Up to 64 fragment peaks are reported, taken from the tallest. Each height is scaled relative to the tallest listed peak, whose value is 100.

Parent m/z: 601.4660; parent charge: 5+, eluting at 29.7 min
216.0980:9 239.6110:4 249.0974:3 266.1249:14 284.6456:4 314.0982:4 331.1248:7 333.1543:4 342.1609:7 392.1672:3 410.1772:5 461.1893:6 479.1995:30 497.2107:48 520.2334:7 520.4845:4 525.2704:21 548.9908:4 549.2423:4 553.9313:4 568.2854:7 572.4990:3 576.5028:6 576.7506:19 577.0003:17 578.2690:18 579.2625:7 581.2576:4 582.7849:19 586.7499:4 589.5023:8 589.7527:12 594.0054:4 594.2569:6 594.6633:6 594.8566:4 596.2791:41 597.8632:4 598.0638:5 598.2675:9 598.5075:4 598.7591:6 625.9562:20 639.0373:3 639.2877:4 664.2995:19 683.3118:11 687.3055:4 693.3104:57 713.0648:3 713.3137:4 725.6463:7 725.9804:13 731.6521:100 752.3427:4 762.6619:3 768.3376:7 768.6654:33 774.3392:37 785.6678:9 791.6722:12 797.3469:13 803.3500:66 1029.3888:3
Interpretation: HQGSSVSQDSDSERHSDDSERLSGSASR [90%]
PTMs: none; Precursor mass error: -0.3 ppm; Bond coverage: 13 of 27; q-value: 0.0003; Protein's organism: Homo sapiens; Order taken from the database: H1-Q2, G3-S4, S12-E13, H15-D17, S19-R28
Identified fragments: 525.2704 -> y10²⁺; 582.7849 -> y11²⁺ +D; 752.3427 -> y14²⁺ +HSD; 553.9313 -> y15³⁺ +R; 625.9562 -> y17³⁺ +SE; 664.2995 -> y18³⁺ +D; 693.3104 -> y19³⁺ +S; 731.6521 -> y20³⁺ +D; 774.3392 -> y21³⁺ +Q; 803.3500 -> y22³⁺ +S; 266.1249 -> b2 +HQ; 410.1772 -> b4 +GS; 497.2107 -> b5 +S; 596.2791 -> b6 +V; 683.3118 -> b7 +S; 342.1609 -> b7²⁺; 249.0974 -> b2-NH3; 392.1672 -> b4-H2O; 479.1995 -> b5-H2O; 578.2690 -> b6-H2O; 333.1543 -> b7-H2O²⁺; 568.2854 -> a6; 597.8632 -> precursor-H2O⁵⁺; 598.0638 -> precursor-NH3⁵⁺; 216.0980 -> internal-SQ; 331.1248 -> internal-SQD; 598.2675 -> precursor-NH3⁵⁺ 13C

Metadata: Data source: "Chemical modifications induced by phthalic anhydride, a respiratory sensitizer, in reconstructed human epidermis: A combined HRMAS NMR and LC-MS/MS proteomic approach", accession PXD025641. Organism of origin: Homo sapiens. Protease for the digest: trypsin. The spectra were recorded on Q Exactive HF.